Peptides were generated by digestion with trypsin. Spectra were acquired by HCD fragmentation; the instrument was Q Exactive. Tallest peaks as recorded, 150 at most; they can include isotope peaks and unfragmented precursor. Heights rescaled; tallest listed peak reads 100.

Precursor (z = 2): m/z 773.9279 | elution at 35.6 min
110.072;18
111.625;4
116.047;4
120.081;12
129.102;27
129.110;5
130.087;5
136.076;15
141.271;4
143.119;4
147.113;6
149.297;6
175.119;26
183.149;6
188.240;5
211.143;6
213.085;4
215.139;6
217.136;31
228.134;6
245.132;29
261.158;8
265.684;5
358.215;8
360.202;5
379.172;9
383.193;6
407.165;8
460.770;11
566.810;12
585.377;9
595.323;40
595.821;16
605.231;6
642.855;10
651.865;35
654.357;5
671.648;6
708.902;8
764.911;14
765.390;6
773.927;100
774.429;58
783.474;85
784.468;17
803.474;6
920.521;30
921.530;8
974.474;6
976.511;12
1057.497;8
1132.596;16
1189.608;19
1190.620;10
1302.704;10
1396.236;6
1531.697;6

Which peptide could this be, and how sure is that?
#1 MLIGPDHPTPISIR 99%

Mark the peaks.
imm H = 110.072, y1 = 175.119, int. PI-CO = 183.149, int. PI = 211.143, int. PD = 213.085, a2 = 217.136, b2 = 245.132, b3 = 358.215, int. IGPD = 383.193, int. GPDH = 407.165, y8^2 = 460.770, y10^2 = 566.810, y5 = 585.377, y11^2 = 595.323, y11^2 iso1 = 595.821, y12-H2O^2 = 642.855, y12^2 = 651.865, precursor-H2O^2 = 764.911, precursor^2 = 773.927, precursor^2 iso1 = 774.429, y7 = 783.474, y8 = 920.521, y8 iso1 = 921.530, y10 = 1132.596, y12 = 1302.704

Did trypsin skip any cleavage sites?
No missed cleavages.

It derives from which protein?
Homoserine kinase (ANACAC_03243, B0MH06, Anaerostipes caccae), residues 337 to 350.